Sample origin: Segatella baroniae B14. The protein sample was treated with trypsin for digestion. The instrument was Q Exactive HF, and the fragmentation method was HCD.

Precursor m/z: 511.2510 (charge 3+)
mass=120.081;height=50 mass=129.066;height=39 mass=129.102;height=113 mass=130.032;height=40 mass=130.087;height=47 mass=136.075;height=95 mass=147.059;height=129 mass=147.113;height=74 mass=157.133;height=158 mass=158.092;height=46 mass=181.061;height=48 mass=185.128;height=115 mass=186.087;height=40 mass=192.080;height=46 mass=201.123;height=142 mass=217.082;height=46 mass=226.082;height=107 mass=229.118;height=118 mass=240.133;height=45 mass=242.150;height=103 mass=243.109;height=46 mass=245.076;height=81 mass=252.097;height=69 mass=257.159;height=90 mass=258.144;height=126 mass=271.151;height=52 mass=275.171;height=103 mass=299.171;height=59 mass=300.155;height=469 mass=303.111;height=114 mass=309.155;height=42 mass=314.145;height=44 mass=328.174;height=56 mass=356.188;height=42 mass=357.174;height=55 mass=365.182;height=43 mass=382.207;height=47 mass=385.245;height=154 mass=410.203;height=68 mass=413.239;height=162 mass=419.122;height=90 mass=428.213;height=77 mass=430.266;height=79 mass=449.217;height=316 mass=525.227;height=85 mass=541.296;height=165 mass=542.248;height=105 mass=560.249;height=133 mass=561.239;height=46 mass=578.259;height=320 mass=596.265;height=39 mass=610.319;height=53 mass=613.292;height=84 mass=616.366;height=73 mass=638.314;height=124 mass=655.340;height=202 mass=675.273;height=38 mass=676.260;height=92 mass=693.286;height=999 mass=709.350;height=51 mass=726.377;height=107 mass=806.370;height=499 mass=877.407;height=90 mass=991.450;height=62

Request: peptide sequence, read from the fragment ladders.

Precursor neutral mass is 1530.731 Da (m/z 511.2510, charge state 3+).

From a start of water plus a proton (19.018), the y ions read from the C-terminal end:
y1 147.113: +128.095 = K
y2 275.171: +128.058 = Q
y? 449.217: +174.046 = a mass that would fit S + S
y? 578.259: +129.042 = E
y? 693.286: +115.027 = D
y? 806.370: +113.084 = L/I
y? 877.407: +71.037 = A
y? 991.450: +114.043 = N
Gap from the last y ion to MH+: 540.29 = a gap (residues unknown)

The b ions, taken from the N-terminus, build up from a proton (1.007):
b2 185.128: +184.121 = tentatively A + L/I, order unknown
b3 300.155: +115.027 = D
b4 413.239: +113.084 = L/I
b5 541.296: +128.057 = Q
b6 655.340: +114.044 = N
b7 726.377: +71.037 = A

Reading, N- to C-terminus: {184.121}DLQNALDE{174.046}QK (unresolved stretches are given as masses). Any L could be I.

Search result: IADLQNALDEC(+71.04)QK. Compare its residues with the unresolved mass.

IA weighs 184.121, for the gap of 184.121.
C(+71.04) weighs 174.046, for the gap of 174.046.
The whole peptide comes to 1530.735 Da, against 1530.731 measured.

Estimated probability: 0.90
Fragment ions:
693.29: y5
806.37: y6
300.16: b3
578.26: y4
449.22: y3
655.34: b6
541.30: b5
413.24: b4
157.13: a2
385.25: a4
201.12: internal DL-CO
560.25: y4-H2O
258.14: y2-NH3
638.31: b6-NH3
229.12: internal DL
185.13: b2
303.11: internal C(+71.04)Q
129.10: y1-H2O
726.38: b7
242.15: internal LQ
275.17: y2
676.26: y5-NH3
257.16: y2-H2O
877.41: y7
419.12: internal DEC(+71.04)
245.08: internal DE
428.21: internal ADLQ
147.11: y1
991.45: y8
299.17: internal NAL
357.17: internal DLQ
709.35: b7-NH3
130.09: y1-NH3
158.09: internal NA-CO
243.11: internal QN
217.08: internal DE-CO
314.15: internal QNA
186.09: internal NA
675.27: y5-H2O